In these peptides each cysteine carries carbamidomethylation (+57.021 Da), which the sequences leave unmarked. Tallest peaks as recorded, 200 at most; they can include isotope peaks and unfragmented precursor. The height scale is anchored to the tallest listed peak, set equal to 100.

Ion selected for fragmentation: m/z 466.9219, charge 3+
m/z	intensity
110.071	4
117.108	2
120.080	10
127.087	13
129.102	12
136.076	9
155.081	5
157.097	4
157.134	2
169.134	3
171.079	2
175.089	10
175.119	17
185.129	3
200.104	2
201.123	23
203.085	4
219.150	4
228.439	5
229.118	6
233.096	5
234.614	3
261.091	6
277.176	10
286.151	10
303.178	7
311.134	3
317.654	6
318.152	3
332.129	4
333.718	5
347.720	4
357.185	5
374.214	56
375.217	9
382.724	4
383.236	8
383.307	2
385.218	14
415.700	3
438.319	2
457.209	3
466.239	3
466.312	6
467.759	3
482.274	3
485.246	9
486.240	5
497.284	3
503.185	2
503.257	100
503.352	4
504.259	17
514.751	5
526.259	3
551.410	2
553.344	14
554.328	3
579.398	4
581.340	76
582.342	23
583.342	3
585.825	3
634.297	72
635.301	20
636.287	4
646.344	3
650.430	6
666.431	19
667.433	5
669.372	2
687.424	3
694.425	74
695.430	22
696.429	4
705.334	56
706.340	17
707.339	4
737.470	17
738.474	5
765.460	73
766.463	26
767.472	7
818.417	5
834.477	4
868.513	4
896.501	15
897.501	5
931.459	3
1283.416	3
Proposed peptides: {"DLRPVLAMEAQR": "99%"}
Modifications: none | Formula: C59H103N19O18S | Theoretical neutral mass: 1397.7449 Da | Error: -0.7 ppm | Bonds covered: 10 of 11 | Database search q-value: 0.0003 | From protein: Integrin subunit alpha D (Itgam, A0A0G2K4L8) | Position in protein: 748-759 | Taxon: Rattus norvegicus | Neutral mass: 1397.744 Da | Order not fixed by the main ion series: D1-L2
Fragment annotation: 503.257 is y4, 581.340 is b5, 694.425 is b6, 765.460 is b7, 634.297 is y5, 374.214 is y3, 705.334 is y6, 766.463 is b7 isotope, 582.342 is b5 isotope, 201.123 is a2, 695.430 is b6 isotope, 635.301 is y5 isotope, 666.431 is a6, 737.470 is a7, 706.340 is y6 isotope, 175.119 is y1, 504.259 is y4 isotope, 896.501 is b8, 385.218 is b3, 553.344 is a5, 175.089 is internal-AM-CO, 286.151 is y2-NH3, 485.246 is y4-H2O, 375.217 is y3 isotope, 383.236 is b7++, 303.178 is y2, 767.472 is b7 2nd isotope, 261.091 is internal-ME, 229.118 is b2, 317.654 is y5++, 466.312 is internal-LRPV, 818.417 is y7, 233.096 is internal-ME-CO, 738.474 is a7 isotope, 667.433 is a6 isotope, 357.185 is y3-NH3, 897.501 is b8 isotope, 707.339 is y6 2nd isotope, 696.429 is b6 2nd isotope, 332.129 is internal-AME, 203.085 is internal-AM, 318.152 is y5++ isotope, 482.274 is b4, 585.825 is y10++, 185.129 is internal-LA, 583.342 is b5 2nd isotope, 200.104 is internal-AQ, 157.134 is internal-LA-CO

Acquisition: The material is from Rattus norvegicus. Sample conditions: material: decellularized polycaprolactone fiber reinforced biotube. Peptides were produced with trypsin as the protease. Tandem mass spectra were obtained on Orbitrap Fusion by means of HCD fragmentation.